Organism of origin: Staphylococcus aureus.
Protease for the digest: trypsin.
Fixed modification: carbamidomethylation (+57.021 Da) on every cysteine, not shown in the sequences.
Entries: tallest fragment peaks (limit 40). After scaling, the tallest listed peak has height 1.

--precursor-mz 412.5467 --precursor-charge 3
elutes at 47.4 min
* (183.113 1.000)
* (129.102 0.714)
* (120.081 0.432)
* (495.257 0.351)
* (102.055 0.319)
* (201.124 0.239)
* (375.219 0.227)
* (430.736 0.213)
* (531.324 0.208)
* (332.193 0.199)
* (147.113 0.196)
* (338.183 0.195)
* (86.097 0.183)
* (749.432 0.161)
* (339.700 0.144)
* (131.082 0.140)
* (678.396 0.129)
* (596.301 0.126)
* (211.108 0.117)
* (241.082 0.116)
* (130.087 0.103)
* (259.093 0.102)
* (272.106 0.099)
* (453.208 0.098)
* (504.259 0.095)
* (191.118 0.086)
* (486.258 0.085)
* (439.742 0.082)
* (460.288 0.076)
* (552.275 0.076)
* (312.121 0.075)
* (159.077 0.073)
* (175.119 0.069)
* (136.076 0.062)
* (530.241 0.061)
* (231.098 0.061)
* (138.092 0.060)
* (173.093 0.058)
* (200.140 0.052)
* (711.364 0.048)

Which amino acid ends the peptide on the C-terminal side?
The residue is lysine (K).

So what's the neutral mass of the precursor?
Neutral mass = 3 × (m/z − 1.00728) = 1234.618 Da.

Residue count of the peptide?
11 residues long.

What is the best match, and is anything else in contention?
EVEEAFAKGQK, confident

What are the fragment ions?
147.113 y1, 138.092 y2++, 332.193 y3, 460.288 y4, 531.324 y5, 678.396 y6, 339.700 y6++, 749.432 y7, 375.219 y7++, 439.742 y8++, 504.259 y9++, 129.102 y1-H2O, 130.087 y1-NH3, 430.736 y8-H2O++, 495.257 y9-H2O++, 211.108 b2-H2O, 102.055 a1, 201.124 a2, 200.140 int. AK, 231.098 int. EE-CO, 241.082 int. EE-H2O, 259.093 int. EE, 120.081 F immonium

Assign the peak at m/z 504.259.
The m/z 504.259 peak is y9++, meaning the last 9 residues (EEAFAKGQK), charge 2+.

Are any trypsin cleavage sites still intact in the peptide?
The sequence shows 1: after K8.

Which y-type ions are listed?
y1, y2, y3, y4, y5, y6, y7, y8 and y9.

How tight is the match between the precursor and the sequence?
-0.9 ppm, based on a calculated m/z of 412.5471.